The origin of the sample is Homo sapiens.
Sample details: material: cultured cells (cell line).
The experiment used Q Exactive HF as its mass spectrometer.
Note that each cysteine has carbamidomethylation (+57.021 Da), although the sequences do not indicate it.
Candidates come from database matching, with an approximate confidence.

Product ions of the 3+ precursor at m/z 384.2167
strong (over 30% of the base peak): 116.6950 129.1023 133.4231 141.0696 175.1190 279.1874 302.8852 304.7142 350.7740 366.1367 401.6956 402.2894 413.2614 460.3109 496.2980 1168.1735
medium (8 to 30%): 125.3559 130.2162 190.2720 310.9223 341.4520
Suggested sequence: not identified